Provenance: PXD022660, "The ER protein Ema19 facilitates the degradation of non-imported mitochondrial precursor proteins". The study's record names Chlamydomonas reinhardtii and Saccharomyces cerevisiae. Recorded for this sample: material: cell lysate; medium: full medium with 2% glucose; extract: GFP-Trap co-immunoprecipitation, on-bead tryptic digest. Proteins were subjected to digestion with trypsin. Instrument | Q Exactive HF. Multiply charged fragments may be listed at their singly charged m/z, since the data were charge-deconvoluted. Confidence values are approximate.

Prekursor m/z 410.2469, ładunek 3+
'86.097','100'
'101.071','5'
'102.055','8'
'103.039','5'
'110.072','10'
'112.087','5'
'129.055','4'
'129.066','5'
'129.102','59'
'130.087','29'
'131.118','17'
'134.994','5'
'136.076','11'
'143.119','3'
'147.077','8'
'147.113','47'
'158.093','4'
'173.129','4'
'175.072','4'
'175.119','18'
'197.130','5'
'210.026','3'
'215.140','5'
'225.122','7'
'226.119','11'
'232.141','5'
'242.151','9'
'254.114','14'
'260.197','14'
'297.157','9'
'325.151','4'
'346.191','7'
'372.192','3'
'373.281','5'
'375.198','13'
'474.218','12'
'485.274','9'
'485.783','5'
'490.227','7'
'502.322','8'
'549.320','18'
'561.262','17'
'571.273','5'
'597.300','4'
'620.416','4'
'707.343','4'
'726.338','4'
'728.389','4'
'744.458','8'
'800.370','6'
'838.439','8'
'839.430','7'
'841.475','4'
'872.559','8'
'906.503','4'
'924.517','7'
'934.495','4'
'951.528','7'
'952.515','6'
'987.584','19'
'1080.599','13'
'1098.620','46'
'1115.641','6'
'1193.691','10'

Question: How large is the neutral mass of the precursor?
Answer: 1227.719 Da, obtained as 3 × (m/z − 1.00728).

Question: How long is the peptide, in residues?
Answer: 10 residues long.

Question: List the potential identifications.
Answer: LQDKNKEIIK
P(correct): 99%

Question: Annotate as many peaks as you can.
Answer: {"L/I immonium": 86.097, "Q immonium": 101.071, "E immonium": 102.055, "y1-H2O": 129.102, "y1-NH3": 130.087, "y1": 147.113, "b2-NH3": 225.122, "b2": 242.151, "y2": 260.197, "y3": 373.281, "b4": 485.274, "y8-NH3(2+)": 485.783, "y4": 502.322, "y9-H2O(2+)": 549.320, "y6": 744.458, "b7-H2O": 838.439, "b7-NH3": 839.430, "y7": 872.559, "b8-H2O": 951.528, "b8-NH3": 952.515, "y8": 987.584, "y9-NH3": 1098.620, "y9": 1115.641}

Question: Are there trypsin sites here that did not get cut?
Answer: 2: after K4 and K6.